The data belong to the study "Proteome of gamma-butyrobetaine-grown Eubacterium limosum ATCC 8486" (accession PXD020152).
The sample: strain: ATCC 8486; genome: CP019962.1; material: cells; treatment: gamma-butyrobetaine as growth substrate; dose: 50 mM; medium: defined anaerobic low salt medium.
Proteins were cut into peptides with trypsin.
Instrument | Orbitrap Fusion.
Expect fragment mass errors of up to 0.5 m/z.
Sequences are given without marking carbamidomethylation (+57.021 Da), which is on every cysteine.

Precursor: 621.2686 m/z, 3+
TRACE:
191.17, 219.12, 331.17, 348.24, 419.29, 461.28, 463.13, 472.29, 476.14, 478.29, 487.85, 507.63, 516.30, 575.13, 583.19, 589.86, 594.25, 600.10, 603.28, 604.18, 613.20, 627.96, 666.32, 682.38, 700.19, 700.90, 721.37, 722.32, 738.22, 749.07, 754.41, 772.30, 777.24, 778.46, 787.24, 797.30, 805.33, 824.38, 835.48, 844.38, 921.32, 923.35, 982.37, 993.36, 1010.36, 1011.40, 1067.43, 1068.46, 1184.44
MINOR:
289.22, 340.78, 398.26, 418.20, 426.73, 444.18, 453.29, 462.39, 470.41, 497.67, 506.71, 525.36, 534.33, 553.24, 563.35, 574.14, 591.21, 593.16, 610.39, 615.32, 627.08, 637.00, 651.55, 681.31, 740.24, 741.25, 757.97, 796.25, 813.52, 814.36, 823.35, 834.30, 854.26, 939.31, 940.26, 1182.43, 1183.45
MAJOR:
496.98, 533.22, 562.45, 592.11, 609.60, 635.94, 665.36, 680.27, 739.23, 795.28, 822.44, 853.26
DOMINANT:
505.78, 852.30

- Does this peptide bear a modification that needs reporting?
  No, nothing to report.

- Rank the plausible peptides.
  {"AFEDEFLSQDFDENR": "99%"}

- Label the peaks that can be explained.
  219.12 is b2, 340.78 is y5^2, 418.20 is y3, 419.29 is y3 iso1, 426.73 is b7^2, 462.39 is y7^2, 463.13 is b4, 505.78 is y8^2, 533.22 is y4, 562.45 is y9^2, 574.14 is b5-H2O, 575.13 is b5-H2O iso1, 592.11 is b5 or b10^2, 635.94 is y10^2, 665.36 is b11^2, 680.27 is y5, 681.31 is y5 iso1, 739.23 is b6, 740.24 is b6 iso1, 777.24 is y6-H2O, 795.28 is y6, 796.25 is y6 iso1, 813.52 is y13-H2O^2, 822.44 is y13^2, 834.30 is b7-H2O, 835.48 is b7-H2O iso1, 852.30 is b7, 853.26 is b7 iso1, 921.32 is b8-H2O, 923.35 is y7, 939.31 is b8, 940.26 is b8 iso1, 1010.36 is y8, 1067.43 is b9, 1068.46 is b9 iso1, 1182.43 is b10, 1183.45 is b10 iso1

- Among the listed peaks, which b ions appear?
  b2, b4, b6, b7, b8, b9, b10 and b11.

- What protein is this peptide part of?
  V-type ATP synthase beta chain (atpB, A0AAC9QXH6), residues 409 to 423.